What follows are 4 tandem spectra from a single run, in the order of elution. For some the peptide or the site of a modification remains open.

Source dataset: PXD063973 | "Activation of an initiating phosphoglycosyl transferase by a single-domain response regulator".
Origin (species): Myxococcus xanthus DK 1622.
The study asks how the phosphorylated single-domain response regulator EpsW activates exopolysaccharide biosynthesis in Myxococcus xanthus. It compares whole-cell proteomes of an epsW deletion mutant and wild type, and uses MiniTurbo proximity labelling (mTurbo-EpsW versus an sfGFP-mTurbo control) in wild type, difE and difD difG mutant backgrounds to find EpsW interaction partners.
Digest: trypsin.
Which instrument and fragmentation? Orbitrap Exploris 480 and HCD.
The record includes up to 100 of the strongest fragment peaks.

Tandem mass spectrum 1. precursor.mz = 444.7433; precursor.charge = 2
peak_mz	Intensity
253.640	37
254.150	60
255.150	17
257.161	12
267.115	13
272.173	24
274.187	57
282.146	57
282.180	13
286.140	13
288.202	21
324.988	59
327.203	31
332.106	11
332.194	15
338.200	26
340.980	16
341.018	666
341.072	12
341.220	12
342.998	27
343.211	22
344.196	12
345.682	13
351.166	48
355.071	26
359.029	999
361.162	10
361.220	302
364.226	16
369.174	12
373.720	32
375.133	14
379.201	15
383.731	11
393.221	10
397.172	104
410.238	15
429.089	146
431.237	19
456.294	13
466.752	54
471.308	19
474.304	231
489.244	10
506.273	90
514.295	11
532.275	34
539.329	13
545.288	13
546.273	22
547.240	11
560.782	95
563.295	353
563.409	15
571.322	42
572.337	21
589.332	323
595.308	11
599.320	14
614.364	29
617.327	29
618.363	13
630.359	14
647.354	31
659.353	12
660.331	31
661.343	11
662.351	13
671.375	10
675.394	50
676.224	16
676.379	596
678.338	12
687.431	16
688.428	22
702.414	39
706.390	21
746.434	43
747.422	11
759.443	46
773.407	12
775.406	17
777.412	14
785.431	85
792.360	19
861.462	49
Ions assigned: y5 (589.332), y3 (361.220), y4 (474.304), b4-18 (397.172), y2 (274.187), b3-18 (282.146), y7 (759.443), y5-18 (571.322), y6 (702.414), y3-18 (343.211), y4-18 (456.294), int GLD (286.140), y2-17 (257.161), y3-17 (344.196)
Peptide: EGLDLSVR
Confidence: high
Elemental formula: C37H65N11O14
From protein: Hypothetical adventurous gliding motility protein AgmN (agmN, Q1DBP8)

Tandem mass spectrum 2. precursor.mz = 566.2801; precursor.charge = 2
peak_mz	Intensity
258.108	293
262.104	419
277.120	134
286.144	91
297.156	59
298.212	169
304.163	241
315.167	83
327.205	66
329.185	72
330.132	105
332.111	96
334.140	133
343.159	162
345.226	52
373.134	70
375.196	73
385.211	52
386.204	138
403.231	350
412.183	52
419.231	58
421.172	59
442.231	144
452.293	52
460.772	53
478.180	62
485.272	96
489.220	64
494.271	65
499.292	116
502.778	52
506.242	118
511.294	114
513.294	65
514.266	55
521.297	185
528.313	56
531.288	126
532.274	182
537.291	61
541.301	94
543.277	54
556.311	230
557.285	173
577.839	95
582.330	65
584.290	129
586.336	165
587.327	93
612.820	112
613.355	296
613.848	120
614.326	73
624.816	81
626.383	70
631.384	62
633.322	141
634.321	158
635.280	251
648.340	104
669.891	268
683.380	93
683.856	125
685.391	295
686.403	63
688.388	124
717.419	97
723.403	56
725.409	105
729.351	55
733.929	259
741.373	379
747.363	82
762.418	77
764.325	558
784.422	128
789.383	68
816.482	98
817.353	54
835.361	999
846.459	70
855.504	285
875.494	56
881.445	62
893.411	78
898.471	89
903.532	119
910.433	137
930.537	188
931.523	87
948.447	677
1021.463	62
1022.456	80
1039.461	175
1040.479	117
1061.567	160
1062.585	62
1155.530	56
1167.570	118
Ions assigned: none made
Peptide: unidentified

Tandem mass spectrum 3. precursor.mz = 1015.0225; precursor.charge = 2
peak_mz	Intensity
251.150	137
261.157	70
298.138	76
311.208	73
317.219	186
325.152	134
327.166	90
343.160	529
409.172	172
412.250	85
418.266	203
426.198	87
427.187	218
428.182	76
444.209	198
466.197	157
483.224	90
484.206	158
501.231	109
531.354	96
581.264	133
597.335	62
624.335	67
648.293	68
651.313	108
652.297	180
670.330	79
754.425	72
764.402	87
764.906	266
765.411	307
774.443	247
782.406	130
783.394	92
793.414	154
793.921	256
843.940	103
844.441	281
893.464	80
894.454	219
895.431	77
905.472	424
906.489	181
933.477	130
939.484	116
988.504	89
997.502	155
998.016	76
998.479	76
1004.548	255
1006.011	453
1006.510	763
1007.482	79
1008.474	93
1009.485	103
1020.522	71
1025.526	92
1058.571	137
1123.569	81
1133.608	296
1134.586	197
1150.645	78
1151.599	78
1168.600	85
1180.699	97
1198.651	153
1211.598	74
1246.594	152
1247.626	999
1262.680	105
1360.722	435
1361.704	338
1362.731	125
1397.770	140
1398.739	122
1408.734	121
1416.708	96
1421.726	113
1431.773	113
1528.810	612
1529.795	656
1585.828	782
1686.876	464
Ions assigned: none made
Peptide: no reliable match

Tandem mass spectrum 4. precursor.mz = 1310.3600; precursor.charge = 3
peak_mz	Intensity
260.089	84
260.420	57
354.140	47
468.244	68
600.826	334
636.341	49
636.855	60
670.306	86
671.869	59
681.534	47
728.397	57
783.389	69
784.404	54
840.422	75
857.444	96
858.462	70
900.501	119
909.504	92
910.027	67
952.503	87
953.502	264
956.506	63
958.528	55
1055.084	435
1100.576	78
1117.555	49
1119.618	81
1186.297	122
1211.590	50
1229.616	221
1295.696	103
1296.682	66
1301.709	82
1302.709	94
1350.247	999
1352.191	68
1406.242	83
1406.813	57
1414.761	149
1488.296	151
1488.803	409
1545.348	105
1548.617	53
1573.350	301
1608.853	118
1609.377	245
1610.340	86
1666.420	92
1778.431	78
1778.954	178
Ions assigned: none made
Peptide: unknown